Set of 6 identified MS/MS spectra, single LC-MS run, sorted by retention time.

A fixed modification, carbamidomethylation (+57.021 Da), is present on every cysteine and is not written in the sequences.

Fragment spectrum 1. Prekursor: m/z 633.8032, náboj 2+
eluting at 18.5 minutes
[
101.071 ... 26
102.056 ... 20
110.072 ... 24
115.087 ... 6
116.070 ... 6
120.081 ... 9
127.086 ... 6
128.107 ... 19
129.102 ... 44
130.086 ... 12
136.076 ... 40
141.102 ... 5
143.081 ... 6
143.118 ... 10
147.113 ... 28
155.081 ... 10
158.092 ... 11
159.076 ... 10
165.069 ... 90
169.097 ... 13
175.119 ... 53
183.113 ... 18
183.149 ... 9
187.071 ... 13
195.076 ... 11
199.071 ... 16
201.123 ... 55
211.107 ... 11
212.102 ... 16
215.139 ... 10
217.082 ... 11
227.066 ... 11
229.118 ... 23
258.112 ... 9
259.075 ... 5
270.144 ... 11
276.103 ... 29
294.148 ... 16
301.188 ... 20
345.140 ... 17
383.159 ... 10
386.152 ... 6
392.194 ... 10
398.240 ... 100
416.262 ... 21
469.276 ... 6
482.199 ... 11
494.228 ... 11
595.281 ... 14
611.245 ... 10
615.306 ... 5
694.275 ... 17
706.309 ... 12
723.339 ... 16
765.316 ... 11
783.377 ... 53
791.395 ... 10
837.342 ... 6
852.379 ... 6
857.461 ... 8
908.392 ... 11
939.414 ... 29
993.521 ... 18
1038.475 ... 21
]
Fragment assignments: y1 175.119, y5 595.281, y6 723.339, y7 852.379, y8 939.414, y9 1038.475, b2 229.118, y1-NH3 158.092, y6-NH3 706.309, b2-H2O 211.107, a1 102.056, a2 201.123, int SEQ 345.140, Imm-Q 101.071, Imm-Y 136.076
Likeliest peptide: EVVSEQAYADR
Match confidence: 99%
Molecular formula: C53H83N15O21 | Share of listed intensity explained: 30% | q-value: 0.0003 | Residues the ladder does not order: E1-V2, A7-D10

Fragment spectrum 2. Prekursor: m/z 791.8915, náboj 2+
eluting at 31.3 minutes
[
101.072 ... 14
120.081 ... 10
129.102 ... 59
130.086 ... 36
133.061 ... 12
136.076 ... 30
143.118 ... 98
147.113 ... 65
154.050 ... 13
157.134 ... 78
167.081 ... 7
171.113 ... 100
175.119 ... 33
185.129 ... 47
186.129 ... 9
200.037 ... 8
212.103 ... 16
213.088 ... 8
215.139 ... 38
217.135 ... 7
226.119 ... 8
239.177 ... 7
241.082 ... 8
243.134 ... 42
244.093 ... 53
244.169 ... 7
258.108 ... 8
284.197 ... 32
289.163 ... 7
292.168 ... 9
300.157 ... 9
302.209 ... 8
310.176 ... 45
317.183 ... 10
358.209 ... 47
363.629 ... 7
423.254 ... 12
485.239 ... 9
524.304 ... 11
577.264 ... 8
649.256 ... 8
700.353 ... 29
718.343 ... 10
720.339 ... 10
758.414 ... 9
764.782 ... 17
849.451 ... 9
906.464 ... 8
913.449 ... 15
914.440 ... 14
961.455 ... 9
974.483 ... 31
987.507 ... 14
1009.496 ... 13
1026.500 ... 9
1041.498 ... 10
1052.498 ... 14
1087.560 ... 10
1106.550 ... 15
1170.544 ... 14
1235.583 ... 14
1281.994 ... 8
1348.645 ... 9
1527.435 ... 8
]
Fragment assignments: y1 147.113, y2 310.176, y3 423.254, y4 524.304, y7 913.449, y8 1041.498, y9 1170.544, b2 171.113, b3 284.197, y1-H2O 129.102, y1-NH3 130.086, y7-CH4SO 849.451, y9-CH4SO 1106.550, y9-NH3^2 577.264, y10-CH4SO 1235.583, a2 143.118, Imm-Q 101.072, Imm-Y 136.076
Likeliest peptide: AVLEEQNM[+15.9949]QTLYK
Match confidence: 99%
Molecular formula: C68H111N17O24S | Share of listed intensity explained: 44% | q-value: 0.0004 | Residues the ladder does not order: A1-V2, N7-Q9

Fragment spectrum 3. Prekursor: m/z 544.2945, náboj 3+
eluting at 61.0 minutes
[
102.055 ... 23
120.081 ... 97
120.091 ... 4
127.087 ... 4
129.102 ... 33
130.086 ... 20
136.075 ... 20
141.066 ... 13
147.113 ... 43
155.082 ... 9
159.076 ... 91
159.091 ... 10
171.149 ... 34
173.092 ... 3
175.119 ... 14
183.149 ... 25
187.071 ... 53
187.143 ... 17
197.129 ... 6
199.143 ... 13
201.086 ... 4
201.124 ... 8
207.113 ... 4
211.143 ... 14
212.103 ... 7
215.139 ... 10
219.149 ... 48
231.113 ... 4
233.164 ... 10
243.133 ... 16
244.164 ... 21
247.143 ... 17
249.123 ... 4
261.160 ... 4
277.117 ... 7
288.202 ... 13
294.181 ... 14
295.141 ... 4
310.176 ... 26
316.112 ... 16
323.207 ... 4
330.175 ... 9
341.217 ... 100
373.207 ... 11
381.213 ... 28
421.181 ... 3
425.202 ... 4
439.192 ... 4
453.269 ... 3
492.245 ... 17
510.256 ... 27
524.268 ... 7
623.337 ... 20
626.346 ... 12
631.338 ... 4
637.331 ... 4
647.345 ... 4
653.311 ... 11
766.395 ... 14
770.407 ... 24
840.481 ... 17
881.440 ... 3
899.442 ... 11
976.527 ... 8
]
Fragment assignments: y1 147.113, y2 310.176, y3 425.202, y4 524.268, y5 653.311, y6 766.395, y8 976.527, b2 199.143, y1-H2O 129.102, y1-NH3 130.086, b8-H2O 637.331, a2 171.149, Imm-E 102.055, Imm-Y 136.075
Likeliest peptide: VVSGPGGTPIIEVDYK
Match confidence: 99%
Molecular formula: C74H119N17O24 | Share of listed intensity explained: 23% | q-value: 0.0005 | Residues the ladder does not order: S3-T8, P9-I10

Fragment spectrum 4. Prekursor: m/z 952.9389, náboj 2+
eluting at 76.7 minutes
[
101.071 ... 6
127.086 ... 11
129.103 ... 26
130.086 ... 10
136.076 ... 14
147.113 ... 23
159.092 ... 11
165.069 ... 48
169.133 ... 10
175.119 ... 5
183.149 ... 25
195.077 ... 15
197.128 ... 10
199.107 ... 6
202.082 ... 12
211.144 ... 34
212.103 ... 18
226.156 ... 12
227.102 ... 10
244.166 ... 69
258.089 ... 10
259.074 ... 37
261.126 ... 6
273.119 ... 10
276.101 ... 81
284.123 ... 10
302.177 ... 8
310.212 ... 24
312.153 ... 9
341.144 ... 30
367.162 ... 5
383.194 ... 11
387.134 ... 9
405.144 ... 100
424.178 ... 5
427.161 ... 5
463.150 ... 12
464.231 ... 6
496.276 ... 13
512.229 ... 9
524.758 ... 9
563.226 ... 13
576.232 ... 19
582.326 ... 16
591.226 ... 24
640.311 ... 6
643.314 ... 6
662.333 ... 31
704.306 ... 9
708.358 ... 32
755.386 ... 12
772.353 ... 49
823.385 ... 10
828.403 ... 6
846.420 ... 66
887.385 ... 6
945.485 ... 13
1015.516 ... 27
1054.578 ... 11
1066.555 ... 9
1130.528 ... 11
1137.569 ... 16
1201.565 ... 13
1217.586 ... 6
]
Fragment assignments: y1 147.113, y2 244.166, y9 1015.516, b2 276.101, b3 405.144, b4 591.226, b5 704.306, y1-H2O 129.103, y1-NH3 130.086, y2-H2O 226.156, b2-CH4SO 212.103, b2-H2O 258.089, b2-NH3 259.074, b3-CH4SO 341.144, b3-H2O 387.134, b5-CH4SO 640.311, a4 563.226, int ADP 284.123, int PVL 310.212, int DPV 312.153, int ADPV 383.194, int M[+15.9949]EAD 463.150, Imm-Q 101.071, Imm-W 159.092
Likeliest peptide: M[+15.9949]QEWLADPVLM[+15.9949]EADPK
Match confidence: 99%
Molecular formula: C83H129N19O28S2 | Share of listed intensity explained: 49% | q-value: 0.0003 | Residues the ladder does not order: M1-Q2, A6-D7, P8-D14
Apparently also in the isolation window: ETPEGGTGSLSNSIPLVSNAVPSPTSETK (3+, m/z 952.81): y4 464.231, y6 662.333, y8 846.420, y9 945.485

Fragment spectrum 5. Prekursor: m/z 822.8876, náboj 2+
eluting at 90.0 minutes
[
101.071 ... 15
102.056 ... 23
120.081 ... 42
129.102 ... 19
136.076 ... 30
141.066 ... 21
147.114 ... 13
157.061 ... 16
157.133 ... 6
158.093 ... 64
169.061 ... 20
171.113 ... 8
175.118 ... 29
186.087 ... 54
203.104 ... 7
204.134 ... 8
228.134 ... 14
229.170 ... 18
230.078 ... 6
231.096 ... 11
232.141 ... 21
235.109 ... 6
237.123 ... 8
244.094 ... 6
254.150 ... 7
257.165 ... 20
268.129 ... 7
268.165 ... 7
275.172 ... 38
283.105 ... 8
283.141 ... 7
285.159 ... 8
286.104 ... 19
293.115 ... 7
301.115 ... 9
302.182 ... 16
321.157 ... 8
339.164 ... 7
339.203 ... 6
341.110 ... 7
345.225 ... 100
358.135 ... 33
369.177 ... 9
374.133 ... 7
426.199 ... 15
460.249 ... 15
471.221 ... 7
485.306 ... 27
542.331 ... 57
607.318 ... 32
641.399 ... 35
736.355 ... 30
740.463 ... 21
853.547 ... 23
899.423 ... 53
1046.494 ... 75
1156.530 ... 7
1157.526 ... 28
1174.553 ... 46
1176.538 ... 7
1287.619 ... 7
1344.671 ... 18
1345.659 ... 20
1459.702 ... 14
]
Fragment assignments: y1 175.118, y2 232.141, y3 345.225, y4 460.249, y5 607.318, y6 736.355, y7 899.423, y8 1046.494, y9 1174.553, y10 1287.619, y11 1344.671, y12 1459.702, b2 186.087, b3 301.115, b4 358.135, b5 471.221, y9-H2O 1156.530, y9-NH3 1157.526, b2-NH3 169.061, b3-H2O 283.105, b4-NH3 341.110, a2 158.093, int GL 171.113, int ADG 244.094, int YE 293.115, Imm-Q 101.071, Imm-E 102.056, Imm-F 120.081, Imm-Y 136.076
Likeliest peptide: NADGLQFYEFDLGR
Match confidence: 99%
Molecular formula: C74H105N19O24 | Share of listed intensity explained: 61% | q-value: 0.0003 | Residues the ladder does not order: N1-A2

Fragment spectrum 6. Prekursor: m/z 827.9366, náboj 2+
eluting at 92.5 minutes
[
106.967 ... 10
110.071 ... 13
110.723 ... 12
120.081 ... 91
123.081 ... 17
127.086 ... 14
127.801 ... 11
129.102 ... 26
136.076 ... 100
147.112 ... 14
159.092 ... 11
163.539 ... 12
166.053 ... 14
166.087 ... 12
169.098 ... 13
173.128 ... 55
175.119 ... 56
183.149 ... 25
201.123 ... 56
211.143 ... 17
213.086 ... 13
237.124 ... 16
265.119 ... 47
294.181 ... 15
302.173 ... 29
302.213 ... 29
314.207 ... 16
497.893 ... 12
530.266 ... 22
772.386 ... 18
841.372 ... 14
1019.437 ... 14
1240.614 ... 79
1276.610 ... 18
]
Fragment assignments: y1 175.119, y5 530.266, y7 772.386, y11 1240.614, b2 201.123, b3 314.207, a2 173.128
Likeliest peptide: SLLTPLEELEGPSNR
Match confidence: 90%
Molecular formula: C71H119N19O26 | Share of listed intensity explained: 33% | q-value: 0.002 | Residues the ladder does not order: S1-L2, P5-E8, L9-E10, G11-N14

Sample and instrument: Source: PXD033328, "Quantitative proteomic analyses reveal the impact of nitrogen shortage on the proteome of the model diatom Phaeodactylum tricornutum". Taxon: Phaeodactylum tricornutum. The study provides a reference proteome of the model diatom Phaeodactylum tricornutum under nitrogen shortage. Cells were grown for 7 days in triplicate flasks in nitrogen-rich (10N10P) or nitrate-free (00N10P) artificial seawater medium, and proteomes were compared by label-free quantitative proteomics. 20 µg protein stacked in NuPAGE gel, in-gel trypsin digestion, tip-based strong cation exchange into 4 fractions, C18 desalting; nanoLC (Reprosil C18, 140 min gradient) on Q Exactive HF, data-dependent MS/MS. Conditions of this sample: strain: Pt1 CCMP2561; material: cells; time: 7 days. Enzyme used for proteolysis: trypsin. Instrument: Q Exactive HF; fragmentation: HCD.